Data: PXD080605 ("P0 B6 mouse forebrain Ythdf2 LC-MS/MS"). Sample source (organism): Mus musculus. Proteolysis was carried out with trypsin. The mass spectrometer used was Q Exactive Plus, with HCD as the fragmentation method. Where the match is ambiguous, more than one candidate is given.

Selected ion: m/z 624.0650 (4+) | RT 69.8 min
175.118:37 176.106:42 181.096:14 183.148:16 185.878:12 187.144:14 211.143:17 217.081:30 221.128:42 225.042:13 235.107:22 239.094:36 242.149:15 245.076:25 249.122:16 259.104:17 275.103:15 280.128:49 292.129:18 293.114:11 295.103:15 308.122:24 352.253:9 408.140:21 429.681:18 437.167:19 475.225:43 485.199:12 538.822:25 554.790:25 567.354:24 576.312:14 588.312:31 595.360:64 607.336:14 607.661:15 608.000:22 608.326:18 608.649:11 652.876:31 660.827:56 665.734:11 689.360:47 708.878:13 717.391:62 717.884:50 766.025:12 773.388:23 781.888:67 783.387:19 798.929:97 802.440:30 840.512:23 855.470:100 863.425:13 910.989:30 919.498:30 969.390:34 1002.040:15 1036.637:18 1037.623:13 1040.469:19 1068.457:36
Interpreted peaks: 175.118 y1; 221.128 a2; 249.122 b2; 408.140 int(DEY); 538.822 y10++; 595.360 y11++; 652.876 y12++; 708.878 y13-NH3++; 717.391 y13++; 798.929 y14++; 855.470 y15++; 910.989 y16-NH3++; 919.498 y16++
Best match: FTDEYQLYEDIGKGAFSVVRR - 0.90
Modifications: none | Molecular formula: C113H169N29O35 | Theoretical neutral mass: 2492.2336 Da | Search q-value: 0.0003 | Protein match: Calcium/calmodulin-dependent protein kinase type II subunit beta (Camk2b, P28652) | Species: Mus musculus | Measured neutral mass: 2492.231 Da | Order not shown by the fragments: F1-T2, D3-Y5, G12-R20